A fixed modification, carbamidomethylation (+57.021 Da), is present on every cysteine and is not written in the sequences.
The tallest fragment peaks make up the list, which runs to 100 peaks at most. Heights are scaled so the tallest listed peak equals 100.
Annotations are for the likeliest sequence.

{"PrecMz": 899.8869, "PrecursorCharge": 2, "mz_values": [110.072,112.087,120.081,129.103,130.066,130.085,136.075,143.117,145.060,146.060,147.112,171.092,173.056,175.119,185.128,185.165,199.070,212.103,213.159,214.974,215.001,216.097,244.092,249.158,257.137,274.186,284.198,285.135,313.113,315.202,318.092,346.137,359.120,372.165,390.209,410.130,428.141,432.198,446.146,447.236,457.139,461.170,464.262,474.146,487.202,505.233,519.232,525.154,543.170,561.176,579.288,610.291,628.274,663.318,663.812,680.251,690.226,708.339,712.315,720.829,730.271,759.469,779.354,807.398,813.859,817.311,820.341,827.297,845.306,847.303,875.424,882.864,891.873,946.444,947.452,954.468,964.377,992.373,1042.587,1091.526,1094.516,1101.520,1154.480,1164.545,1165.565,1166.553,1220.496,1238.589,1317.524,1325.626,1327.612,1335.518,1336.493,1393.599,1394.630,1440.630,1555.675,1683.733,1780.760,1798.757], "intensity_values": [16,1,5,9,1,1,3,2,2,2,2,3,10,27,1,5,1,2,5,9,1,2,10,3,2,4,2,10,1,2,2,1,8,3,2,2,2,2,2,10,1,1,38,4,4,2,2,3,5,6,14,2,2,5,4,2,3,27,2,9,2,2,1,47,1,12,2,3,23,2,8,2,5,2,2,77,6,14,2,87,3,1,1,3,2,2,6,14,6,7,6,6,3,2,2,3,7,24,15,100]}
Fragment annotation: 110.07: imm H, 112.09: imm R-NH3, 120.08: imm F, 145.06: a_2, 173.06: b_2, 175.12: y_1, 216.10: a_3, 244.09: b_3, 257.14: int(FH-CO), 274.19: y_2, 285.14: int(FH), 318.09: int(DDS), 359.12: b_4, 372.17: int(SFH), 447.24: y_3-NH3, 464.26: y_3, 474.15: b_5, 519.23: int(SFHF), 543.17: b_6-H2O, 561.18: b_6, 579.29: y_4, 663.32: y_10^2+, 712.32: y_11-NH3^2+, 720.83: y_11^2+, 807.40: y_6, 813.86: y_13^2+, 817.31: a_8, 827.30: b_8-H2O, 845.31: b_8, 954.47: y_7, 964.38: a_9, 992.37: b_9, 1091.53: y_8, 1238.59: y_9, 1325.63: y_10, 1335.52: b_12, 1555.68: y_12, 1683.73: y_14, 1798.76: prec
Candidates:
1) DGADDSFHFVEDW[Trp->Kynurenin]VR - 0.90
Modifications: oxidation to kynurenine on W13
Calculated mass: 1797.7594 Da
Error: -0.1 ppm
Intensity explained: 76%
Bonds covered: 13 of 14
Species: Brachypodium distachyon
Observed mass: 1797.759 Da

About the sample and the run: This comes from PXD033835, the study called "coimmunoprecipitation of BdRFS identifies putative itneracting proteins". Sample species: Brachypodium distachyon. Conditions of this sample: material: leaf; health: healthy; extract: co-immunoprecipitation eluate, in-gel trypsin digest. The protease used was trypsin. For these measurements the instrument was Q Exactive HF. Fragment peaks have been charge-reduced to 1+ wherever their charge could be determined.